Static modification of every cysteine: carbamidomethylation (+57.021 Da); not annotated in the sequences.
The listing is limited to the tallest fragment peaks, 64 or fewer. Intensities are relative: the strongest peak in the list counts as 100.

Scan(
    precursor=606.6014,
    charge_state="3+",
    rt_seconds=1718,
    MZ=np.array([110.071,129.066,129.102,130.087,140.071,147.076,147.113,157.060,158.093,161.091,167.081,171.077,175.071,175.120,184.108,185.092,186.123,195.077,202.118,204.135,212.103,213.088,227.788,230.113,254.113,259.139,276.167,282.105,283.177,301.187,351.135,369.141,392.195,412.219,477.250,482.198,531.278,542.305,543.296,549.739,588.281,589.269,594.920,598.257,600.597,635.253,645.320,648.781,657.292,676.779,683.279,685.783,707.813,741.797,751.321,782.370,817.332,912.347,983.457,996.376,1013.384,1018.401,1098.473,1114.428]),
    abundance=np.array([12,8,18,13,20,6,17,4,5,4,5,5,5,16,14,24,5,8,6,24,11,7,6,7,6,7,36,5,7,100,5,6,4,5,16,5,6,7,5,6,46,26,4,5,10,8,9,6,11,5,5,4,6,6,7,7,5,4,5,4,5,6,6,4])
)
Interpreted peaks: 147.113 y1 +K, 204.135 y2 +G, 301.187 y3 +P, 531.278 y5 +TE, 645.320 y6 +N, 782.370 y7 +H, 983.457 y9 +SN, 1098.473 y10 +D, 549.739 y10^2, 657.292 y12^2 +TN, 707.813 y13^2 +T, 751.321 y14^2 +S, 230.113 b2 +QT, 129.102 y1-18, 130.087 y1-17, 186.123 y2-18, 283.177 y3-18, 412.219 y4-18, 598.257 y11-17^2, 648.781 y12-17^2, 212.103 b2-18, 213.088 b2-17, 817.332 b8-18, 1018.401 b10-18, 635.253 b12-18^2, 685.783 b13-18^2, 202.118 a2, 600.597 parent-18^3, 147.076 int(SS-28), 157.060 int(SS-18), 175.071 int(SS), 482.198 int(HNTE), 110.071 imm H
Likeliest peptide: QTSSTTNDSNHNTEPGK 0.99
PTMs: none | Elemental formula: C70H112N24O33 | Theoretical neutral mass: 1816.7824 Da | Mass error: +0.0 ppm | Share of listed intensity explained: 53% | Source protein: Tumor necrosis factor receptor superfamily member 10B (Tnfrsf10b, Q9QZM4) | Location: 235-251 | Measured neutral mass: 1816.782 Da | Stretches of unproven order: Q1-T2, T6-N7, S9-N10, T13-E14

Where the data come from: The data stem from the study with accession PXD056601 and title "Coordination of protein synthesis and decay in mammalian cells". The sample was prepared from Mus musculus. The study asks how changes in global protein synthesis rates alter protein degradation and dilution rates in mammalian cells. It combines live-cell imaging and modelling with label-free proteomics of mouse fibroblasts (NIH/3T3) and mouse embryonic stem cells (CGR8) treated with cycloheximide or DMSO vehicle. The digestion used trypsin. Which instrument and fragmentation? Orbitrap Exploris 480 and HCD.